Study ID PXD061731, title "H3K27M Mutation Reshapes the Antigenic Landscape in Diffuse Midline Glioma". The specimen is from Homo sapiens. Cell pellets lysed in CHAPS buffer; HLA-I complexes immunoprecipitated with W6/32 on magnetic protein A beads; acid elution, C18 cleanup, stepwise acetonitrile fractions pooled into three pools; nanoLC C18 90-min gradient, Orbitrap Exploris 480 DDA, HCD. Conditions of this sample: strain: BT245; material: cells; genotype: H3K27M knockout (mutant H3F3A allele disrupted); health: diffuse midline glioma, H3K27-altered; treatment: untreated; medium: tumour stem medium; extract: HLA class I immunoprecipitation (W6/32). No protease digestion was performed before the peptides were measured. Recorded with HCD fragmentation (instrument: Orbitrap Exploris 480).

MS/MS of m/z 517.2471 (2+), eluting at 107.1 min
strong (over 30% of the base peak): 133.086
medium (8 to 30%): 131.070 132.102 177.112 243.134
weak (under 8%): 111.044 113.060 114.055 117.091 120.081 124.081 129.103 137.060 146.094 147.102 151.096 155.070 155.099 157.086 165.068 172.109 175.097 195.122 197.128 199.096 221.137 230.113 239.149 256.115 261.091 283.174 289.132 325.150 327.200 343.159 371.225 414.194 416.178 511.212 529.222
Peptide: (ac)-ATQADLMEL
Confidence in the match: 99%
Modified residues: acetylation on the N-terminus
Calculated mass: 1032.4798 Da
Cleavages seen: 5 of 8
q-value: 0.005
Precursor neutral mass: 1032.480 Da
Order not shown by the fragments: T2-Q3, L6-E8
Peak annotations:
132.102,y1
114.055,b1
343.159,b3
414.194,b4
529.222,b5
243.134,y2-H2O
325.150,b3-H2O
511.212,b5-H2O